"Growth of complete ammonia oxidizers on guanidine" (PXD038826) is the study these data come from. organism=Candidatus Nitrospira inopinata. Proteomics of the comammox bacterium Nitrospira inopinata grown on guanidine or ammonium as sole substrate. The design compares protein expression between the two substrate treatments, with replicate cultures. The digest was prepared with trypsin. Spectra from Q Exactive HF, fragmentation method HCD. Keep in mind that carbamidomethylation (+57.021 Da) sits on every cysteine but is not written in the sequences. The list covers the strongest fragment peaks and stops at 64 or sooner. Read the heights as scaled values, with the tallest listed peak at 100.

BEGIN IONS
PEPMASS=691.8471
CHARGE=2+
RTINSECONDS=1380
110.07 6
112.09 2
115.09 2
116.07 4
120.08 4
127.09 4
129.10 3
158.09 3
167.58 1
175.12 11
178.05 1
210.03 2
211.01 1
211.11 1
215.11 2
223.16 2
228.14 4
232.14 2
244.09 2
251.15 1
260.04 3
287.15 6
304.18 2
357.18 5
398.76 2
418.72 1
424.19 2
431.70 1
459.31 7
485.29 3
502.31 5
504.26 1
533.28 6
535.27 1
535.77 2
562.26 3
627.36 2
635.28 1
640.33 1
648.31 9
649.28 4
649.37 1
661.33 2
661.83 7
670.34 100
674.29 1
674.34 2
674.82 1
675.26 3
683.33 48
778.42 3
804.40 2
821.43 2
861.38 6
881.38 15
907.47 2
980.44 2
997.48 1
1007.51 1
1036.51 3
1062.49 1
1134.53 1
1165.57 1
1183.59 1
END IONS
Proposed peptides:
1. FREEGFDVK[Carbamyl]GR - 90%
Modifications: carbamylation on K9; Explained intensity: 33%; Bonds covered: 5 of 10; From protein: Putative Peptidase M (NITINOP_1162, A0A0S4KS37); Residues: 685-695; Organism: Candidatus Nitrospira; Measured neutral mass: 1381.680 Da; Order not fixed by the main ion series: F1-R2, G5-D7, V8-K9
Fragment assignments: 112.09 is imm(R-17) | 120.08 is imm(F) | 158.09 is y1-17 | 175.12 is y1 | 215.11 is y2-17 | 232.14 is y2 | 287.15 is b2-17 | 304.18 is b2 | 485.29 is y4-17 | 502.31 is y4 | 562.26 is b4 | 683.33 is p-17(2+) | 804.40 is y7-17 | 821.43 is y7 | 881.38 is b7 | 1062.49 is y9-17 | 1134.53 is b9-17